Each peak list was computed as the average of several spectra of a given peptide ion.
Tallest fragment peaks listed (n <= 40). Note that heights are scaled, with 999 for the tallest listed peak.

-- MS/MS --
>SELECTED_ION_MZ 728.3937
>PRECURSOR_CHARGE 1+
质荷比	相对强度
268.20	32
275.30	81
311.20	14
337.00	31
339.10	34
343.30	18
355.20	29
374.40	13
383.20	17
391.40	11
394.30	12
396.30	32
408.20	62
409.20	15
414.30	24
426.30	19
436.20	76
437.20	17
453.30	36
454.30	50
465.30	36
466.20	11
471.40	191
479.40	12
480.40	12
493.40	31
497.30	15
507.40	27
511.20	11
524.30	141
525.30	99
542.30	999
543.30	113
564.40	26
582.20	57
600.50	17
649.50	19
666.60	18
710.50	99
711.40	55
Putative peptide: ADAPVAGK (confidence 0.99)
Calculated mass: 727.3865 Da; Bond coverage: 3 of 7; Protein: PEP-dependent dihydroxyacetone kinase, dihydroxyacetone-binding subunit DhaK (dhaK, P76015); Position in protein: 38-45; Residues the ladder does not order: A1-D2, P4-V5, A6-K8
Fragment assignments: y(3) at 275.30, y(5) at 471.40, y(6) at 542.30, precursor-H2O at 710.50, y(6)+i at 543.30

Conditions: The sample originates from Escherichia coli. Peptide fragmentation: CID. Fragments were measured at unit resolution, so match them within 0.5 m/z.